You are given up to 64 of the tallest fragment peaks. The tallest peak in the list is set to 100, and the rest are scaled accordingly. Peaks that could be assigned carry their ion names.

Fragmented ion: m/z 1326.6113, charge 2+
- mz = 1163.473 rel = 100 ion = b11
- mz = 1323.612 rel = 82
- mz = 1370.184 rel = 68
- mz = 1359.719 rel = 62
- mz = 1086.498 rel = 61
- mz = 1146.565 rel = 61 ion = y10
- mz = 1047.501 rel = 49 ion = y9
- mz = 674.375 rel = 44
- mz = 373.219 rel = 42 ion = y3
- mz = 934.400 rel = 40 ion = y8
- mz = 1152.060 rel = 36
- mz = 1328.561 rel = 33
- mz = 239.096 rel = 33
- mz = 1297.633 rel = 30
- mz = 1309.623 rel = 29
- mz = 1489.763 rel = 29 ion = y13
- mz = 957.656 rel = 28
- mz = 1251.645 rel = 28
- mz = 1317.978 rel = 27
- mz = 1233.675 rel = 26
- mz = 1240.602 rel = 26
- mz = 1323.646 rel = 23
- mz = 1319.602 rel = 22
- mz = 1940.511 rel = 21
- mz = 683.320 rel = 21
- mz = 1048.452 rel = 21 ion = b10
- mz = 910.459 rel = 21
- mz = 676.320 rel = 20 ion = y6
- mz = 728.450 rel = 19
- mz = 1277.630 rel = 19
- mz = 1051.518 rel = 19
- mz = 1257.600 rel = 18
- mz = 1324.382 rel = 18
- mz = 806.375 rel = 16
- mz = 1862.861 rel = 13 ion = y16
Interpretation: TAETSSNVEEDPFVVLEESESTPR (90%)
Mods: none
Formula: C111H174N28O47
Mass error: -0.2 ppm
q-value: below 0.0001
Precursor neutral mass: 2651.208 Da

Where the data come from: Material from Arabidopsis thaliana was analysed. Recorded for this sample: extract: IgG bead affinity purification, in-gel tryptic digest. Digestion protease: trypsin. MS/MS acquired on maXis.